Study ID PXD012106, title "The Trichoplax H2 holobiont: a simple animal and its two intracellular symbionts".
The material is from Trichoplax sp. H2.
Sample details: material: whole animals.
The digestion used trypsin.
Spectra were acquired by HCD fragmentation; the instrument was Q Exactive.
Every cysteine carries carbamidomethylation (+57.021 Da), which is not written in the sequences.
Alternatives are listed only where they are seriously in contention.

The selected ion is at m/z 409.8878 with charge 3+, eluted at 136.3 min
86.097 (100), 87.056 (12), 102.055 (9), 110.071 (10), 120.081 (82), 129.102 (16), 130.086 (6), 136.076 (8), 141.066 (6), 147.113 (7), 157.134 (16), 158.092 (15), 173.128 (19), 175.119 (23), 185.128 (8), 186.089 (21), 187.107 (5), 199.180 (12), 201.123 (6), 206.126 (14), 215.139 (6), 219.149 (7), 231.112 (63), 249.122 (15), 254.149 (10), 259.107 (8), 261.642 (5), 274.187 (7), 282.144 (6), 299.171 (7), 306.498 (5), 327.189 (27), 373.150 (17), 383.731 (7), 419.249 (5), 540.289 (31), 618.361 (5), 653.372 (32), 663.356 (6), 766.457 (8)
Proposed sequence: EFNAIIEHVR
P(correct): 99%
Molecular formula: C55H86N16O16 | Explained intensity: 72% | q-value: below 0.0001 | From protein: Staphylococcal nuclease domain-containing protein 1 (TRIADDRAFT_49990, B3RRQ5) | Location: 176-185 | Observed mass: 1226.642 Da | Residues the ladder does not order: E1-N3
Annotation: 86.10 immonium L/I, 87.06 immonium N, 102.06 a1, 110.07 immonium H, 120.08 immonium F, 157.13 int. AI-28, 158.09 y1-17, 175.12 y1, 185.13 int. AI, 186.09 int. NA, 206.13 y3(2+), 249.12 a2, 259.11 b2-18, 261.64 y4-18(2+), 274.19 y2, 299.17 int. NAI, 327.19 y5(2+), 373.15 b3-18, 383.73 y6(2+), 419.25 y7(2+), 540.29 y4, 653.37 y5, 766.46 y6